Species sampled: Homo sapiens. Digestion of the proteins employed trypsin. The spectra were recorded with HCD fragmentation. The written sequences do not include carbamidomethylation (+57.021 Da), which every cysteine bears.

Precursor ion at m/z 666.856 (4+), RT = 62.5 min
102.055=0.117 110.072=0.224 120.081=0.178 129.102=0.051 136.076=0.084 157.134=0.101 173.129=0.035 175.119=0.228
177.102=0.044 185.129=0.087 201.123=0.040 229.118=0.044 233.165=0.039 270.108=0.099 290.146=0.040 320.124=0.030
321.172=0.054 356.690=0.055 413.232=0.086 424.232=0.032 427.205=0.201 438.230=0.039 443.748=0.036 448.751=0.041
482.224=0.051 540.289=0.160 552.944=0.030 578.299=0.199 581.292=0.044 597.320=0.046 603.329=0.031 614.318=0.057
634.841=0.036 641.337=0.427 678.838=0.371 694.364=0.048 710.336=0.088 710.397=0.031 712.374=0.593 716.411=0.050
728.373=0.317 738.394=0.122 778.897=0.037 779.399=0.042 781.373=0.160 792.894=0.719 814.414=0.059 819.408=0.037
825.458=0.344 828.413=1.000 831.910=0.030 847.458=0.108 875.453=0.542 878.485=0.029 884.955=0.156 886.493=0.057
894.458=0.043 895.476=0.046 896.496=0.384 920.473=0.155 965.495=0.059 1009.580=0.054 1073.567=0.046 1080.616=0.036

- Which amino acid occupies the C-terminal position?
  Arginine (R)

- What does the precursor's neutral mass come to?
  Computed: 2663.395 Da. Method: (m/z − 1.00728) × 4.

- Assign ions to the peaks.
  102.055 → immonium E
110.072 → immonium H
120.081 → immonium F
136.076 → immonium Y
157.134 → int(AI-CO)
173.129 → int(LS-CO)
175.119 → y1+
185.129 → int(AI)
201.123 → int(LS)
229.118 → int(EV)
290.146 → y2+
321.172 → y5++
356.690 → y6++
413.232 → y7++
427.205 → y3+
438.230 → b7++
448.751 → y8++
482.224 → int(PPSAE)
540.289 → y4+
581.292 → int(PPSAEV)
597.320 → y17+++
614.318 → b11++
641.337 → y5+
678.838 → b12++
694.364 → y6-H2O+
710.397 → a6+
712.374 → y6+
728.373 → b13++
738.394 → b6+
792.894 → b14++
819.408 → b15-H2O++
825.458 → y7+
828.413 → b15++
847.458 → a7+
875.453 → b7+
878.485 → y8-H2O+
884.955 → b16++
895.476 → y17++
896.496 → y8+
920.473 → b17++
1009.580 → y9+
1080.616 → y10+

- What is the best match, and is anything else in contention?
  1. YRLSFAHPPSAEVEAIALATLHDR (prob. 99%)

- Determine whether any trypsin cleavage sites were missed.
  It contains 1, located after R2.